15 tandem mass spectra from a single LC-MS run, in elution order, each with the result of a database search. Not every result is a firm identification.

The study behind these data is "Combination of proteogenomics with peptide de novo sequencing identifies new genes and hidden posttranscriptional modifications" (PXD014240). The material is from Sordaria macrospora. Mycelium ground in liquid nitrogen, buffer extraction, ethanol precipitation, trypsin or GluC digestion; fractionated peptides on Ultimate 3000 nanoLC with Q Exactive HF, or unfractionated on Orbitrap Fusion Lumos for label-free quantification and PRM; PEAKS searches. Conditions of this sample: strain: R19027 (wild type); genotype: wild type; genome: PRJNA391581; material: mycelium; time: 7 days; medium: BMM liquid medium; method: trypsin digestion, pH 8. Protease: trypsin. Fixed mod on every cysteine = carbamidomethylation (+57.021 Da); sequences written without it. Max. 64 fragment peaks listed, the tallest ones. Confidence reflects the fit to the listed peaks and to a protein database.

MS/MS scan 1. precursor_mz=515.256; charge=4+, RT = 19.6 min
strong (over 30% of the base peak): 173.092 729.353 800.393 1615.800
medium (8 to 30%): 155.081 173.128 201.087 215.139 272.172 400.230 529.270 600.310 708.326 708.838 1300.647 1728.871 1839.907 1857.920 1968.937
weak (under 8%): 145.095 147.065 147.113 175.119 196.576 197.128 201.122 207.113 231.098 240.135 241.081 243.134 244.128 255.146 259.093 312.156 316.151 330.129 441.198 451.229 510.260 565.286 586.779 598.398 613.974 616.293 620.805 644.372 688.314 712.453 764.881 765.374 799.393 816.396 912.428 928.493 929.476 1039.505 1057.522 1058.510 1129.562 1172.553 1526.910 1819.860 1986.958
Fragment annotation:
| m/z | ion |
|---|---|
| 175.119 | y1 |
| 272.172 | y2 |
| 400.230 | y3 |
| 529.270 | y4 |
| 600.310 | y5 |
| 729.353 | y6 |
| 800.393 | y7 |
| 928.493 | y8 |
| 1057.522 | y9 |
| 1172.553 | y10 |
| 586.779 | y10^2 |
| 1300.647 | y11 |
| 764.881 | y13^2 |
| 510.260 | y13^3 |
| 1615.800 | y14 |
| 1728.871 | y15 |
| 1857.920 | y16 |
| 1986.958 | y17 |
| 201.087 | b2 |
| 330.129 | b3 |
| 765.374 | b14^2 |
| 255.146 | y2-NH3 |
| 1039.505 | y9-H2O |
| 799.393 | y14-H2O^2 |
| 1839.907 | y16-H2O |
| 1968.937 | y17-H2O |
| 620.805 | b11-H2O^2 |
| 173.092 | a2 |
| 173.128 | int. IS-CO |
| 201.122 | int. IS |
| 215.139 | int. EI-CO |
| 231.098 | int. EE-CO |
| 241.081 | int. EE-H2O |
| 243.134 | int. EI |
| 244.128 | int. DK |
| 259.093 | int. EE |
| 316.151 | int. SID |
Sequences that fit:
  AEEISIDKDEKAEAEQPR (99%)

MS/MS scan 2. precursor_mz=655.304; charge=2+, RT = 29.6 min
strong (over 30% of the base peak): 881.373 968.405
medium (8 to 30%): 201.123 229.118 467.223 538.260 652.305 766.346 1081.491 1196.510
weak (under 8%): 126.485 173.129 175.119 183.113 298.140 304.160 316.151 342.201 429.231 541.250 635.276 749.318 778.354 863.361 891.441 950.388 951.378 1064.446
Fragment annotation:
| m/z | ion |
|---|---|
| 175.119 | y1 |
| 304.160 | y2 |
| 467.223 | y3 |
| 538.260 | y4 |
| 652.305 | y5 |
| 766.346 | y6 |
| 881.373 | y7 |
| 968.405 | y8 |
| 1081.491 | y9 |
| 541.250 | y9^2 |
| 1196.510 | y10 |
| 229.118 | b2 |
| 342.201 | b3 |
| 429.231 | b4 |
| 635.276 | y5-NH3 |
| 749.318 | y6-NH3 |
| 863.361 | y7-H2O |
| 950.388 | y8-H2O |
| 951.378 | y8-NH3 |
| 201.123 | a2 |
| 298.140 | int. DIS-H2O |
| 316.151 | int. DIS |
Sequences that fit:
  LDISDNNAYER (99%)

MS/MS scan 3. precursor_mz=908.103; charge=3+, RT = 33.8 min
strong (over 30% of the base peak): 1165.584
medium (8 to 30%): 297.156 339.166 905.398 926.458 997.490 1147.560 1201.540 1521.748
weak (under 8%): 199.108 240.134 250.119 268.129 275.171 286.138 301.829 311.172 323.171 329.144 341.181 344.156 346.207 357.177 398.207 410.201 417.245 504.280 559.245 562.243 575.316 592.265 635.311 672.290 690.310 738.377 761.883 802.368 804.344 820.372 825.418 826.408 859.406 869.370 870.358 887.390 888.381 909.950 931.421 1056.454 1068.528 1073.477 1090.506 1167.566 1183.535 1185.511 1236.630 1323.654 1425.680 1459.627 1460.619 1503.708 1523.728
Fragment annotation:
| m/z | ion |
|---|---|
| 275.171 | y3 |
| 346.207 | y4 |
| 417.245 | y5 |
| 504.280 | y6 |
| 575.316 | y7 |
| 738.377 | y8 |
| 825.418 | y9 |
| 926.458 | y10 |
| 997.490 | y11 |
| 1068.528 | y12 |
| 1165.584 | y13 |
| 1236.630 | y14 |
| 1323.654 | y15 |
| 1521.748 | y17 |
| 562.243 | b6 |
| 690.310 | b7 |
| 804.344 | b8 |
| 905.398 | b9 |
| 1073.477 | b11 |
| 1201.540 | b12 |
| 1147.560 | y13-H2O |
| 329.144 | b4-H2O |
| 672.290 | b7-H2O |
| 887.390 | b9-H2O |
| 888.381 | b9-NH3 |
| 1056.454 | b11-NH3 |
| 1183.535 | b12-H2O |
| 199.108 | int. TP |
| 240.134 | int. APA |
| 268.129 | int. PTS-H2O |
| 286.138 | int. PTS |
| 297.156 | int. PAQ |
| 311.172 | int. APAA |
| 341.181 | int. PAAT |
| 344.156 | int. SQQ |
| 357.177 | int. PTSA |
Sequences that fit:
  TSSASQQNTPAQPTSAPAATSYASAAGAK (99%)

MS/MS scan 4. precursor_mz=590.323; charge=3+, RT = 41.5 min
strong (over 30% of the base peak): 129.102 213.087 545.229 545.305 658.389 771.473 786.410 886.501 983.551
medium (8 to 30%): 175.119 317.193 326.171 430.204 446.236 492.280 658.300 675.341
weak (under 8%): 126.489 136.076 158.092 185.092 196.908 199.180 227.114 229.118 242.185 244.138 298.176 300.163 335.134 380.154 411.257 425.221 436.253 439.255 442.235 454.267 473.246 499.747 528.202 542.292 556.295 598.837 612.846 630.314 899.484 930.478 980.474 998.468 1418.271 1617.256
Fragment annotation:
| m/z | ion |
|---|---|
| 175.119 | y1 |
| 317.193 | y3 |
| 446.236 | y4 |
| 545.305 | y5 |
| 658.389 | y6 |
| 771.473 | y7 |
| 886.501 | y8 |
| 983.551 | y9 |
| 492.280 | y9^2 |
| 244.138 | b2 |
| 158.092 | b3^2 |
| 430.204 | b4 |
| 545.229 | b5 |
| 786.410 | b7 |
| 442.235 | b8^2 |
| 499.747 | b9^2 |
| 556.295 | b10^2 |
| 300.163 | y3-NH3 |
| 227.114 | b2-NH3 |
| 528.202 | b5-NH3 |
| 980.474 | b9-H2O |
| 185.092 | int. PD-CO |
| 213.087 | int. PD |
| 229.118 | int. DI |
| 242.185 | int. IK |
| 326.171 | int. PDI |
| 439.255 | int. PDIL |
| 454.267 | int. DIKP |
Sequences that fit:
  SRADDIKPDILVEAAR (99%)

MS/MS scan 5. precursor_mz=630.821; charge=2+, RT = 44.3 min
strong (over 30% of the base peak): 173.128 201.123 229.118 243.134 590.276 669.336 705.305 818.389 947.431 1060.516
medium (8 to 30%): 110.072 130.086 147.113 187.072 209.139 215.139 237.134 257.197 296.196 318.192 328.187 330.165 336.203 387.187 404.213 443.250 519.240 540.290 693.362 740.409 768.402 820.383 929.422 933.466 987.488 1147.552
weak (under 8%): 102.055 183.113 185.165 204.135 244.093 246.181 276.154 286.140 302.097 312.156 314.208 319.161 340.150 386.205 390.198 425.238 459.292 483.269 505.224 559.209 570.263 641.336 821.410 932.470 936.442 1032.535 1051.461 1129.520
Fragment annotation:
| m/z | ion |
|---|---|
| 147.113 | y1 |
| 276.154 | y2 |
| 404.213 | y3 |
| 519.240 | y4 |
| 590.276 | y5 |
| 705.305 | y6 |
| 818.389 | y7 |
| 947.431 | y8 |
| 1060.516 | y9 |
| 1147.552 | y10 |
| 201.123 | b2 |
| 314.208 | b3 |
| 443.250 | b4 |
| 130.086 | y1-NH3 |
| 386.205 | y3-H2O |
| 387.187 | y3-NH3 |
| 929.422 | y8-H2O |
| 183.113 | b2-H2O |
| 296.196 | b3-H2O |
| 425.238 | b4-H2O |
| 173.128 | a2 |
| 187.072 | int. DA |
| 215.139 | int. LE-CO |
| 229.118 | int. LD |
| 243.134 | int. LE |
| 244.093 | int. DQ |
| 302.097 | int. DAD |
| 312.156 | int. SLE-H2O |
| 330.165 | int. SLE |
| 102.055 | imm. E |
Sequences that fit:
  LSLELDADQEK (99%)
Looks chimeric with: HVVFGEVADDQSM(ox)NVVK (3+), giving b2 237.134, y2 246.181, b3 336.203, y4 459.292, b4 483.269, b5 540.290, b6 669.336, y6 693.362, b7 768.402, y8 936.442

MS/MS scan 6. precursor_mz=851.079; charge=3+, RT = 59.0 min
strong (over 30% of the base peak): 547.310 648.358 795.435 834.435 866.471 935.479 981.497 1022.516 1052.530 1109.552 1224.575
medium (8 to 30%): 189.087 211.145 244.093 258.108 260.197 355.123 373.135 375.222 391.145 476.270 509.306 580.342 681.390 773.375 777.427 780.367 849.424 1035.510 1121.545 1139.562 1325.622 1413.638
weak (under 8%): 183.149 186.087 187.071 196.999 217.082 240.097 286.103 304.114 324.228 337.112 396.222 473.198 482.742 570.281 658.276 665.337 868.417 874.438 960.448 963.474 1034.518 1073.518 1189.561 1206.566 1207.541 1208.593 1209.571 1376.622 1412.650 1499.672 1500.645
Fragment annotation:
| m/z | ion |
|---|---|
| 260.197 | y2 |
| 375.222 | y3 |
| 476.270 | y4 |
| 547.310 | y5 |
| 648.358 | y6 |
| 834.435 | y7 |
| 935.479 | y8 |
| 1022.516 | y9 |
| 1109.552 | y10 |
| 1224.575 | y11 |
| 1325.622 | y12 |
| 1412.650 | y13 |
| 1499.672 | y14 |
| 211.145 | b2 |
| 324.228 | b3 |
| 509.306 | b5 |
| 580.342 | b6 |
| 681.390 | b7 |
| 795.435 | b8 |
| 866.471 | b9 |
| 981.497 | b10 |
| 1052.530 | b11 |
| 1139.562 | b12 |
| 1206.566 | y11-H2O |
| 1207.541 | y11-NH3 |
| 777.427 | b8-H2O |
| 963.474 | b10-H2O |
| 1034.518 | b11-H2O |
| 1035.510 | b11-NH3 |
| 1121.545 | b12-H2O |
| 1208.593 | b13-H2O |
| 1209.571 | b13-NH3 |
| 183.149 | a2 |
| 186.087 | int. GQ |
| 187.071 | int. AD |
| 189.087 | int. ST |
| 217.082 | int. TD |
| 258.108 | int. ADA |
| 286.103 | int. STD-H2O |
| 304.114 | int. STD |
| 391.145 | int. SSTD |
| 396.222 | int. PLGQ |
Sequences that fit:
  LPLGQATNADASSTDSSTWTATDLK (95%)

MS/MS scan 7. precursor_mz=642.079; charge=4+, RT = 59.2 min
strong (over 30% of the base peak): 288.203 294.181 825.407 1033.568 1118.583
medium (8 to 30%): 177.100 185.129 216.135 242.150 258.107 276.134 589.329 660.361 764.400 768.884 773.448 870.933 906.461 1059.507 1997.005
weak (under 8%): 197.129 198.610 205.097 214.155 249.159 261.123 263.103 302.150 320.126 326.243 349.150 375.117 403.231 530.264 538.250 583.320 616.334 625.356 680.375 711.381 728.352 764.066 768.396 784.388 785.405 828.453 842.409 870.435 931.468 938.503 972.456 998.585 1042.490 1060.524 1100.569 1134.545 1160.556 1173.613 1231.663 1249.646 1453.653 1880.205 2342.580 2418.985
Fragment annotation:
| m/z | ion |
|---|---|
| 294.181 | y2 |
| 538.250 | y4 |
| 1118.583 | y9 |
| 1231.663 | y10 |
| 616.334 | y10^2 |
| 764.066 | y19^3 |
| 1059.507 | b10 |
| 1100.569 | y9-H2O |
| 258.107 | b3-H2O |
| 711.381 | b7-H2O |
| 349.150 | int. SNF |
| 583.320 | int. PSRIE |
Sequences that fit:
  SSTPSRIESNFQIPVLRDEDFK (90%)

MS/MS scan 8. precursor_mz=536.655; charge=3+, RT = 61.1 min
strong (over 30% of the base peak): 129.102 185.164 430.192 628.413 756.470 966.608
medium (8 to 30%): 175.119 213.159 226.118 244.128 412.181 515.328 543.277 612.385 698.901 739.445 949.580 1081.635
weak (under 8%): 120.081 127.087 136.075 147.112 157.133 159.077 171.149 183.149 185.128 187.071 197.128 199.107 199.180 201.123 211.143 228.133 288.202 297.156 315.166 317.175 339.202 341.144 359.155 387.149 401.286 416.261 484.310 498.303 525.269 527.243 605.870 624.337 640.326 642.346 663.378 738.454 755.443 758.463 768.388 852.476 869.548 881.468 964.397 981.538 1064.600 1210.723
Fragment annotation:
| m/z | ion |
|---|---|
| 175.119 | y1 |
| 288.202 | y2 |
| 401.286 | y3 |
| 515.328 | y4 |
| 628.413 | y5 |
| 756.470 | y6 |
| 869.548 | y7 |
| 966.608 | y8 |
| 1081.635 | y9 |
| 213.159 | b2 |
| 642.346 | b6 |
| 852.476 | b8 |
| 498.303 | y4-NH3 |
| 739.445 | y6-NH3 |
| 949.580 | y8-NH3 |
| 1064.600 | y9-NH3 |
| 624.337 | b6-H2O |
| 185.164 | a2 |
| 157.133 | int. LA-CO |
| 159.077 | int. AD-CO |
| 183.149 | int. PL-CO |
| 185.128 | int. LA |
| 187.071 | int. AD |
| 211.143 | int. PL |
| 228.133 | int. IN |
| 244.128 | int. DK |
| 315.166 | int. ADK |
| 339.202 | int. PLQ |
| 359.155 | int. DKD |
| 430.192 | int. ADKD |
Sequences that fit:
  VLADKDPLQINLLR (99%)

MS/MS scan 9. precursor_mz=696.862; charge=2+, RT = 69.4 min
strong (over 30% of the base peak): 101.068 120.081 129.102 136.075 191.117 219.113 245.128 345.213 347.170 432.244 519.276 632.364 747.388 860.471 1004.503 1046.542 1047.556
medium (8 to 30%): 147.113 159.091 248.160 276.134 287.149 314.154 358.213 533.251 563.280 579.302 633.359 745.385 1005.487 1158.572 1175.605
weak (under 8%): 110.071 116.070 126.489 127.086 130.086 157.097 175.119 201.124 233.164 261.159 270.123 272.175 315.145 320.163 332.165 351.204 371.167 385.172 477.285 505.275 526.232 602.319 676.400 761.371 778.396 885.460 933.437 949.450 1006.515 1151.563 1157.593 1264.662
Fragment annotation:
| m/z | ion |
|---|---|
| 147.113 | y1 |
| 248.160 | y2 |
| 345.213 | y3 |
| 432.244 | y4 |
| 519.276 | y5 |
| 632.364 | y6 |
| 747.388 | y7 |
| 860.471 | y8 |
| 1046.542 | y9 |
| 219.113 | b2 |
| 347.170 | b3 |
| 533.251 | b4 |
| 129.102 | y1-H2O |
| 130.086 | y1-NH3 |
| 1157.593 | y10-NH3 |
| 191.117 | a2 |
| 201.124 | int. LS |
| 276.134 | int. FQ |
| 287.149 | int. QW-CO |
| 315.145 | int. QW |
| 120.081 | imm. F |
| 159.091 | imm. W |
Sequences that fit:
  AFQWLDLSSPTK (99%)

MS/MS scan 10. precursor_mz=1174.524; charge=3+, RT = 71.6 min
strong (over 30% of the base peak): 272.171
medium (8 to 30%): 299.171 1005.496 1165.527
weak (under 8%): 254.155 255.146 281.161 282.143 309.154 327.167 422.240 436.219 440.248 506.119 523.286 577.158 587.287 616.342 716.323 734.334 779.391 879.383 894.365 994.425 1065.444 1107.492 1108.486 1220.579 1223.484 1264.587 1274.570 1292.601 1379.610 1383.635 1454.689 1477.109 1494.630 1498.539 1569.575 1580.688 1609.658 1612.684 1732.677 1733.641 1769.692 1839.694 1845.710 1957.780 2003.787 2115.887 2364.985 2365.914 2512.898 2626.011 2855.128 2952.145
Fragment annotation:
| m/z | ion |
|---|---|
| 272.171 | y2 |
| 616.342 | y5 |
| 779.391 | y6 |
| 1005.496 | y8 |
| 1165.527 | y9 |
| 1264.587 | y10 |
| 1379.610 | y11 |
| 1494.630 | y12 |
| 1609.658 | y13 |
| 1769.692 | y14 |
| 2003.787 | y16 |
| 299.171 | b3 |
| 1292.601 | b12 |
| 255.146 | y2-NH3 |
| 281.161 | b3-H2O |
| 282.143 | b3-NH3 |
| 436.219 | b5-NH3 |
| 1274.570 | b12-H2O |
| 440.248 | int. PGATL |
Sequences that fit:
  QVAPGATLM(ox)YEDILYACDDDVCPEYTKDPR (90%)

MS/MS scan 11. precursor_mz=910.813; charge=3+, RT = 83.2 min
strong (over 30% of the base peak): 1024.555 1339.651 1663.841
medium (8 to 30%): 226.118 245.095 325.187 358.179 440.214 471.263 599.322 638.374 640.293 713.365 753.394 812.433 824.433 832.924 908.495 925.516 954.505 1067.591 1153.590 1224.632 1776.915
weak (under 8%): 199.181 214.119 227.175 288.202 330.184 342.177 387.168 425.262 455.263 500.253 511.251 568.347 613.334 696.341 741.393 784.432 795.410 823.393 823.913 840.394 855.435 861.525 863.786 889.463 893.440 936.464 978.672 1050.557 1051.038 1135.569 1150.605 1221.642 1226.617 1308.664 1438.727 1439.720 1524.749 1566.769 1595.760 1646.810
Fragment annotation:
| m/z | ion |
|---|---|
| 288.202 | y2 |
| 425.262 | y3 |
| 638.374 | y5 |
| 753.394 | y6 |
| 824.433 | y7 |
| 1024.555 | y9 |
| 1153.590 | y10 |
| 1224.632 | y11 |
| 1339.651 | y12 |
| 1438.727 | y13 |
| 1566.769 | y14 |
| 1663.841 | y15 |
| 1776.915 | y16 |
| 387.168 | b4 |
| 500.253 | b5 |
| 613.334 | b6 |
| 741.393 | b7 |
| 855.435 | b8 |
| 954.505 | b9 |
| 1067.591 | b10 |
| 1135.569 | y10-H2O |
| 1646.810 | y15-NH3 |
| 823.913 | y15-NH3^2 |
| 1051.038 | y19-NH3^2 |
| 1050.557 | b10-NH3 |
| 199.181 | int. IL-CO |
| 214.119 | int. NV |
| 226.118 | int. PQ |
| 227.175 | int. IL |
| 245.095 | int. PM(ox) |
| 325.187 | int. PQV |
| 342.177 | int. QNV |
| 358.179 | int. PM(ox)I |
| 440.214 | int. PQVD |
| 455.263 | int. LQNV |
| 471.263 | int. PM(ox)IL |
| 511.251 | int. PQVDA |
| 599.322 | int. PM(ox)ILQ |
| 640.293 | int. PQVDAE |
| 713.365 | int. PM(ox)ILQN |
| 1439.720 | y13 isotope |
Sequences that fit:
  AAPM(ox)ILQNVIPQVDAELSADNVHLR (99%)

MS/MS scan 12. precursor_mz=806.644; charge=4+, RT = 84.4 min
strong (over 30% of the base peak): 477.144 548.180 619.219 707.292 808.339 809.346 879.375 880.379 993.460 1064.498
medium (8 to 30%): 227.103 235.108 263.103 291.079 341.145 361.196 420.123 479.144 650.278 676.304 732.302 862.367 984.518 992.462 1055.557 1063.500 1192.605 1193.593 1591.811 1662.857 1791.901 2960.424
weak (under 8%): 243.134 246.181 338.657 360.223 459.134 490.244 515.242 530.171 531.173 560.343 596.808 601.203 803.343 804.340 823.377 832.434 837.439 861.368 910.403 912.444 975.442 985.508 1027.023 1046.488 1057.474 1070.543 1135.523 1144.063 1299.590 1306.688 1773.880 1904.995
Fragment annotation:
| m/z | ion |
|---|---|
| 246.181 | y2 |
| 360.223 | y3 |
| 560.343 | y5 |
| 837.439 | y7 |
| 984.518 | y8 |
| 1055.557 | y9 |
| 1192.605 | y10 |
| 596.808 | y10^2 |
| 1591.811 | y14 |
| 1662.857 | y15 |
| 1791.901 | y16 |
| 1904.995 | y17 |
| 912.444 | y24^3 |
| 263.103 | b2 |
| 993.460 | b26^3 |
| 1773.880 | y16-H2O |
| 235.108 | a2 |
| 341.145 | int. PEN |
| 676.304 | int. PENPTH |
Sequences that fit:
  FDPENPTHFSFLEAATNLHAFNYSINVK (90%)

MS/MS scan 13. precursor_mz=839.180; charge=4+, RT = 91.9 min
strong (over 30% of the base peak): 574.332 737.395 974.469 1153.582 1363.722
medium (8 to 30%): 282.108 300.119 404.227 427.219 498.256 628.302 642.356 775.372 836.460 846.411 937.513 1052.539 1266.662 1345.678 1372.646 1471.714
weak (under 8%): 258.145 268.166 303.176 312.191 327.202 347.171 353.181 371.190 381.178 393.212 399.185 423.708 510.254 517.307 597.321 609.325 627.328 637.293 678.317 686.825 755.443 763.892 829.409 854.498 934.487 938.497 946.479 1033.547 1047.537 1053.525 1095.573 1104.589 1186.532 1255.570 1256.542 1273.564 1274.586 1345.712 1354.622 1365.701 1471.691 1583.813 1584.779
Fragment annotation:
| m/z | ion |
|---|---|
| 303.176 | y2 |
| 404.227 | y3 |
| 517.307 | y4 |
| 574.332 | y5 |
| 737.395 | y6 |
| 836.460 | y7 |
| 937.513 | y8 |
| 1052.539 | y9 |
| 1153.582 | y10 |
| 1266.662 | y11 |
| 1363.722 | y12 |
| 763.892 | y13^2 |
| 1583.813 | y14 |
| 628.302 | b5 |
| 775.372 | b6 |
| 846.411 | b7 |
| 423.708 | b7^2 |
| 974.469 | b8 |
| 1186.532 | b10 |
| 1273.564 | b11 |
| 637.293 | b11^2 |
| 1372.646 | b12 |
| 686.825 | b12^2 |
| 1471.714 | b13 |
| 829.409 | b15^2 |
| 1345.712 | y12-H2O |
| 1053.525 | b9-H2O |
| 1255.570 | b11-H2O |
| 1256.542 | b11-NH3 |
| 1354.622 | b12-H2O |
| 678.317 | b12-NH3^2 |
| 258.145 | int. SIG |
| 282.108 | int. PDS-H2O |
| 300.119 | int. PDS |
| 312.191 | int. PLT |
| 347.171 | int. FAQ |
| 399.185 | int. PDSV |
| 427.219 | int. PLTD |
| 498.256 | int. PDSVV |
| 597.321 | int. PDSVVV |
Sequences that fit:
  RNEVEFAQPDSVVVSIGYPLTDTVYGLTQR (99%)

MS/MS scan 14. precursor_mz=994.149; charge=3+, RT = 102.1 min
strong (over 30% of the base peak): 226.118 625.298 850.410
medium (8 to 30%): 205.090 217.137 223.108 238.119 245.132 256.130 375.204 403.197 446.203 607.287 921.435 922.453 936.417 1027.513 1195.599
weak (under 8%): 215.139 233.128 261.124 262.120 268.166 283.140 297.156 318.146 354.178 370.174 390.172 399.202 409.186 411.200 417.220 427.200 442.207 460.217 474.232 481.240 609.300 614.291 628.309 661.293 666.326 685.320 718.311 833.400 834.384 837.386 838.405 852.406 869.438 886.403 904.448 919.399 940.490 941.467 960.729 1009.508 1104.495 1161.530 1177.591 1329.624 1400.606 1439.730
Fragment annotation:
| m/z | ion |
|---|---|
| 223.108 | y2 |
| 370.174 | y3 |
| 427.200 | y4 |
| 625.298 | y6 |
| 850.410 | y8 |
| 921.435 | y9 |
| 245.132 | b2 |
| 869.438 | b9 |
| 940.490 | b10 |
| 1027.513 | b11 |
| 1195.599 | b13 |
| 409.186 | y4-H2O |
| 607.287 | y6-H2O |
| 1009.508 | b11-H2O |
| 1177.591 | b13-H2O |
| 217.137 | a2 |
| 215.139 | int. IT |
| 226.118 | int. PQ |
| 233.128 | int. PY-CO |
| 238.119 | int. ASP-H2O |
| 256.130 | int. ASP |
| 261.124 | int. PY |
| 262.120 | int. GFG |
| 283.140 | int. PGQ |
| 297.156 | int. APQ |
| 318.146 | int. PYG |
| 354.178 | int. PGQA |
| 403.197 | int. PTGF |
| 446.203 | int. PYGQ |
| 460.217 | int. PTGFG |
| 481.240 | int. PQPTG |
| 614.291 | int. PAPYGQ |
| 628.309 | int. PQPTGF |
| 661.293 | int. PYGQTN |
Sequences that fit:
  LMITAGPGQASPAPYGQTNGFAPQPTGFGF (90%)

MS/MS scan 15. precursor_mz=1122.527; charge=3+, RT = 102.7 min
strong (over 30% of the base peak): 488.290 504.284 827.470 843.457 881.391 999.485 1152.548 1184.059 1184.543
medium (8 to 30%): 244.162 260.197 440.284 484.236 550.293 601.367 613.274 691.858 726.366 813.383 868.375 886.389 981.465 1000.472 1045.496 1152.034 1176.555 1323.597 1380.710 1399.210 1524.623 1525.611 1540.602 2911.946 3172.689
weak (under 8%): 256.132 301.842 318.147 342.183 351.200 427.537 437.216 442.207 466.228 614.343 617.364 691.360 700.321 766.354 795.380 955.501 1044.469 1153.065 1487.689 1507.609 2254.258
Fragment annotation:
| m/z | ion |
|---|---|
| 260.197 | y2 |
| 488.290 | y4 |
| 601.367 | y5 |
| 827.470 | y7 |
| 1176.555 | y10 |
| 1184.059 | y21^2 |
| 442.207 | b4 |
| 886.389 | b8 |
| 999.485 | b9 |
| 868.375 | b8-H2O |
| 981.465 | b9-H2O |
| 342.183 | int. LPM |
| 437.216 | int. PPGAN |
| 484.236 | int. PASLD |
Sequences that fit:
  WSPASLDEIPPGANISEDYFM(ox)SDPELPMLK (75%)
  WSPASLDEIPPGANISEDYFMSDPELPM(ox)LK (15%)
The peaks do not settle the modification site.